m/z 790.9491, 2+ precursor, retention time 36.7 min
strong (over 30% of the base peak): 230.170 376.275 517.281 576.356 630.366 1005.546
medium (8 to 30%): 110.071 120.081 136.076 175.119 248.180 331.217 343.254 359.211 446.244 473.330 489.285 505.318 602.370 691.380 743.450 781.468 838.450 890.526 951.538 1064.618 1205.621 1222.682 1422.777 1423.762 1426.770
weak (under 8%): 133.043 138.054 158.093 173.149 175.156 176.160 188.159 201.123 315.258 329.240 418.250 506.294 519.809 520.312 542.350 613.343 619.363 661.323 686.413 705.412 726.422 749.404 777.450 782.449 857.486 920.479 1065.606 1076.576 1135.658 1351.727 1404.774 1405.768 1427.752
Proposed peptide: (tmt)-ESALLFDAEK(tmt) [99%]
Modified residues: a TMT 6/10/11-plex tag on the N-terminus and a TMT 6/10/11-plex tag on K10
Chemical formula: C66[13C]8H119N13[15N]2O22
Intensity explained: 63%
Backbone bonds with an ion: 9 of 9
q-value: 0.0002
Species: Homo sapiens
Precursor neutral mass: 1579.884 Da
Peak assignments: 230.17 -> intact tag; 630.37 -> b4+; 576.36 -> y3+; 376.28 -> y1+; 517.28 -> b3+; 1005.55 -> b7+; 743.45 -> b5+; 838.45 -> y5+; 359.21 -> b1+; 120.08 -> imm. F; 951.54 -> y6+; 691.38 -> y4+; 446.24 -> b2+; 331.22 -> a1+; 1222.68 -> y9+; 602.37 -> a4+; 489.29 -> a3+; 1205.62 -> b9+; 890.53 -> b6+; 1064.62 -> y7+; 505.32 -> y2+; 1076.58 -> b8+; 1135.66 -> y8+; 418.25 -> a2+

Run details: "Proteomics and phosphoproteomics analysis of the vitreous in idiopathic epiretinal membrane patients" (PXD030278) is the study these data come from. Sample: Homo sapiens. Protease for the digest: trypsin. For these measurements the instrument was Orbitrap Exploris 480 and fragmentation was done by HCD.